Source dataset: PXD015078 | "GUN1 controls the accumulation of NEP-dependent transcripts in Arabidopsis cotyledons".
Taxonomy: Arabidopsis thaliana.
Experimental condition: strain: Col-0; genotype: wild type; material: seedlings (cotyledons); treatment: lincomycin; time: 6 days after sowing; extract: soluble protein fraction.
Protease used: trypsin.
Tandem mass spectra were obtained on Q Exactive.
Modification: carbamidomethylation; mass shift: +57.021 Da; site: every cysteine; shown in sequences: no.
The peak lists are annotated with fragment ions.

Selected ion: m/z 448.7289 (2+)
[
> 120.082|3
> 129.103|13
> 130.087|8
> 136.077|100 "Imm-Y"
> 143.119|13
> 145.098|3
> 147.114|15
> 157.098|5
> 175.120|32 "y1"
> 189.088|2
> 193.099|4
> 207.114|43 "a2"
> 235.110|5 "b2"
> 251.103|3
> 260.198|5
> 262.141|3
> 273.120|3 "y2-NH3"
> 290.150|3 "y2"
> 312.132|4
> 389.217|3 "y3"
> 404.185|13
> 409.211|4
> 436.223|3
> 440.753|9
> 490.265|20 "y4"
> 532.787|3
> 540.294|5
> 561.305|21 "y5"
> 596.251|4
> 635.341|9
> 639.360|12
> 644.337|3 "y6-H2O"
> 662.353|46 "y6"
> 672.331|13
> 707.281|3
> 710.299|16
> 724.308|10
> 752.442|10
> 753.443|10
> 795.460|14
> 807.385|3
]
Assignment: AYTATVDR, probability 99%
Modified residues: none
Molecular formula: C38H61N11O14
Calculated monoisotopic mass: 895.4399 Da
Share of listed intensity explained: 56%
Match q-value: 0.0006
Order not shown by the fragments: A1-Y2